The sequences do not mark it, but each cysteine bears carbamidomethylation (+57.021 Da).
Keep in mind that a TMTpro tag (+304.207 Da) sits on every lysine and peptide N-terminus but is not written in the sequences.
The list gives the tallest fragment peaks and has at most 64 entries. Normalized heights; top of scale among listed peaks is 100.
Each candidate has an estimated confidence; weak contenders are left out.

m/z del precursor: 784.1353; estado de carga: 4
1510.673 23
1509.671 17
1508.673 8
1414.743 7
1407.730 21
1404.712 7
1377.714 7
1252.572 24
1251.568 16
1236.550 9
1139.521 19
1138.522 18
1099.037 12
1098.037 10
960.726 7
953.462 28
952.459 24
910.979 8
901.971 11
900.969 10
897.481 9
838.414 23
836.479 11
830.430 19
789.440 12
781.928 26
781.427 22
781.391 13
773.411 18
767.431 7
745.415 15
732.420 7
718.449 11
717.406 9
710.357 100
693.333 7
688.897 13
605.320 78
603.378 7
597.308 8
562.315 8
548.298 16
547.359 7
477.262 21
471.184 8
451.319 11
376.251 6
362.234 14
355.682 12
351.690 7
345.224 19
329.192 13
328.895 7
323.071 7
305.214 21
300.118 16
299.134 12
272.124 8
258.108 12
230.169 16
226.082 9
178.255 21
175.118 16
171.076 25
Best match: GDAGPAGP(+15.99)KGEP(+15.99)GSP(+15.99)GENGAP(+15.99)GQM(+15.99)GPR (0.35)
Observed mass: 3132.512 Da
Labelled peaks:
175.118,y1
258.108,int P(+15.99)GS
299.134,int P(+15.99)GQ
300.118,int GEP(+15.99)
305.214,intact tag
329.192,y3
362.234,b1
471.184,int P(+15.99)GENG
477.262,b2
548.298,b3
597.308,y6-CH4SO
603.378,int GP(+15.99)K
605.320,b4
710.357,y7-CH4SO
732.420,int P(+15.99)KGE
745.415,a6
773.411,b6
781.391,y8-CH4SO
781.427,b11^2
781.928,b11^2 isotope
830.430,b7
838.414,y9-CH4SO
900.969,b14-H2O^2
952.459,y10-CH4SO
953.462,y10-CH4SO isotope
1138.522,y12-CH4SO
1139.521,y12-CH4SO isotope
1251.568,y13-CH4SO
1252.572,y13-CH4SO isotope
1508.673,y16-CH4SO

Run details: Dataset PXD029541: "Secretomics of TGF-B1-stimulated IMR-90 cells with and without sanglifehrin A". Organism(s): Homo sapiens. The study asks whether the natural product sanglifehrin A, which targets the collagen chaperone cyclophilin B, reduces collagen secretion by activated myofibroblasts. The secreted proteins of TGF-beta1-stimulated IMR-90 lung fibroblasts, with and without sanglifehrin A, were profiled by TMT-labelled quantitative proteomics. Each run holds a fraction of one multiplexed pool. Digest: trypsin.